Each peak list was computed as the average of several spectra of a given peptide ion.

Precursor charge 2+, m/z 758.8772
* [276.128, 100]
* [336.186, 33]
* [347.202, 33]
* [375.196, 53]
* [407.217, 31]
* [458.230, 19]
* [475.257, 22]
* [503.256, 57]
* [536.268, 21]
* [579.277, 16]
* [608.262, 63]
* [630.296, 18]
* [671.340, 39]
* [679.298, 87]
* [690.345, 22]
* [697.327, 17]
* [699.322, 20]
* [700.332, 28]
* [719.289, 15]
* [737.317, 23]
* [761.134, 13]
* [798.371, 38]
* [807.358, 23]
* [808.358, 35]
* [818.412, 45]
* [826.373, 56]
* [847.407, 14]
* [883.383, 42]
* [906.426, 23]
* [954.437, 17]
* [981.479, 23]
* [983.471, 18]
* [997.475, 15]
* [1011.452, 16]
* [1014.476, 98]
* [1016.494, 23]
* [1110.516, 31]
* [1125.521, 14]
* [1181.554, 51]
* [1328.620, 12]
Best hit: GAFVQPAFYEAFGL (confident)
Intensity explained: 63%
Identified fragments: b3 at 276.13 | y3 at 336.19 | a4 at 347.20 | b4 at 375.20 | y4 at 407.22 | a5 at 475.26 | b5 at 503.26 | y5 at 536.27 | int(PAFYE) at 608.26 | b7 at 671.34 | int(PAFYEA) at 679.30 | y6 at 699.32 | b8 at 818.41 | b9 at 981.48 | y9 at 1014.48 | b10 at 1110.52 | y10-NH3 at 1125.52 | b11 at 1181.55 | b12 at 1328.62

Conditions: Biological source: Zea mays. Fragmentation was carried out by CID.